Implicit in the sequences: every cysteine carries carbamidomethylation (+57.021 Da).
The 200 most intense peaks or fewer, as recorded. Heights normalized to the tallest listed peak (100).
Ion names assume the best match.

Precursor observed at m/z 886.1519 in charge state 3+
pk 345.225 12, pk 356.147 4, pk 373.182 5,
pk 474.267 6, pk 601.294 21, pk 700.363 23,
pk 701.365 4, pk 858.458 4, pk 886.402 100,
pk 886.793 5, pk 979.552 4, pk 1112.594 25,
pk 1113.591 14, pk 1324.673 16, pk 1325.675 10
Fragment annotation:
m/z 345.23: y3
m/z 356.15: int EPE
m/z 373.18: b3
m/z 474.27: y4
m/z 601.29: b5
m/z 700.36: b6
m/z 701.37: b6 isotope
m/z 1112.59: y10
m/z 1113.59: y10 isotope
m/z 1324.67: y12
m/z 1325.68: y12 isotope
Assignment: TDRLDVLLLHRPDALVEPEEVAR
Certainty: probable, 90%
Mods: none
Molecular formula: C116H194N34O37
Precursor mass error: -0.2 ppm
Matched intensity: 56%
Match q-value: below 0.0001
Observed mass: 2655.434 Da

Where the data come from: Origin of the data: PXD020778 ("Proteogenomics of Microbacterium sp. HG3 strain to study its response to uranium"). Biological source: Microbacterium sp. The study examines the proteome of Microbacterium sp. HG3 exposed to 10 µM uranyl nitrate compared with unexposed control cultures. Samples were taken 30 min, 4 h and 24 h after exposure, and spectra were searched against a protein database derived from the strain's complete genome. Conditions of this sample: strain: HG3. Digestion: trypsin. The data come from Q Exactive HF.